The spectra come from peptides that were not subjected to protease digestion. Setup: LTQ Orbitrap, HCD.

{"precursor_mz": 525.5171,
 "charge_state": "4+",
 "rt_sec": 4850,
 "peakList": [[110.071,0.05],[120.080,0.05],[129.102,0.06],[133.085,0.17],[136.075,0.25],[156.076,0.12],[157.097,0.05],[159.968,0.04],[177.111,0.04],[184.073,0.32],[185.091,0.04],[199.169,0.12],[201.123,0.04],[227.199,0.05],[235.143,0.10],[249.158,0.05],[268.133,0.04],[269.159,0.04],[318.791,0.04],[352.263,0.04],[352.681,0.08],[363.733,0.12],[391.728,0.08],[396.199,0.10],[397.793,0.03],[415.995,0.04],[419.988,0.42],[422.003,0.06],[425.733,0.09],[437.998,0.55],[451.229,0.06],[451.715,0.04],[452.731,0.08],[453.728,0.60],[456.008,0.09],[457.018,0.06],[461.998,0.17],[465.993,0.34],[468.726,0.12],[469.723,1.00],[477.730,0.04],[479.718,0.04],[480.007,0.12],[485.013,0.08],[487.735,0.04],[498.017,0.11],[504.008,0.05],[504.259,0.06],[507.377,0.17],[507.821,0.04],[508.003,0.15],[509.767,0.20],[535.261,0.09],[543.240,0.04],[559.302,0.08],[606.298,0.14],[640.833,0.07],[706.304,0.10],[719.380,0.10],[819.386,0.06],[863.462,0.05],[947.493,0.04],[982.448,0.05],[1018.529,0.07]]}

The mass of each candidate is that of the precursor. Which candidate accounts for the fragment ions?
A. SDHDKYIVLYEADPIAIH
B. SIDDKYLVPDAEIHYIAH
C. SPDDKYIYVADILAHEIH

Option: C; peptide: SPDDKYIYVADILAHEIH. Counting the matched b and y ions gives 2 for A, 2 for B and 16 for C.

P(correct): 99%
Peak assignments: imm. H at 110.071, imm. Y at 136.075, y1 at 156.076, a2 at 157.097, b2 at 185.091, y4^2 at 268.133, y2 at 269.159, internal LAHE at 451.229, y9^2 at 509.767, y4 at 535.261, b5 at 543.240, y10^2 at 559.302, y5 at 606.298, y11^2 at 640.833, b6 at 706.304, y6 at 719.380, b7 at 819.386, y8 at 947.493, b8 at 982.448, y9 at 1018.529